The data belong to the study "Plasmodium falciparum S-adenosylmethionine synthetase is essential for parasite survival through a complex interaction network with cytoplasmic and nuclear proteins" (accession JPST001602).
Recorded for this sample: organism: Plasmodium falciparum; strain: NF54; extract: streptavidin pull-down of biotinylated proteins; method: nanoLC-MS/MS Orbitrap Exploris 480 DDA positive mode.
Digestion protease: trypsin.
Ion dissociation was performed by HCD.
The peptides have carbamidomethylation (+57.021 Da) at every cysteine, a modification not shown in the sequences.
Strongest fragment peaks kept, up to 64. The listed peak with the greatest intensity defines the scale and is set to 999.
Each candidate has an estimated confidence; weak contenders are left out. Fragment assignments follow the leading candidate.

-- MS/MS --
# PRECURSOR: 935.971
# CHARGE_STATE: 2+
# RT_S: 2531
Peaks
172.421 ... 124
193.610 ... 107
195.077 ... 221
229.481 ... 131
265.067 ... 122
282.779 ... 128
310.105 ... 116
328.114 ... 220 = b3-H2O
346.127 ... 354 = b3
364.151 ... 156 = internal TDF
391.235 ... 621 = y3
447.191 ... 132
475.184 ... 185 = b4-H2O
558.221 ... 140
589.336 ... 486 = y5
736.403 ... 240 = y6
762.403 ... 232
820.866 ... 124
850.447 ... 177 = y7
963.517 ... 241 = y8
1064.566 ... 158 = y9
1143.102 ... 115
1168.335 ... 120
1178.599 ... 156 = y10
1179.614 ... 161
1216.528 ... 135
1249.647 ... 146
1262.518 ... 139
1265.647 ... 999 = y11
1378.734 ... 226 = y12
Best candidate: ETDFLSNTLNFPTPFK
Estimated confidence: almost certain, 99%
Modified residues: none | Formula: C87H127N19O27 | Bonds covered: 10 of 15 | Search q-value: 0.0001 | Precursor neutral mass: 1869.927 Da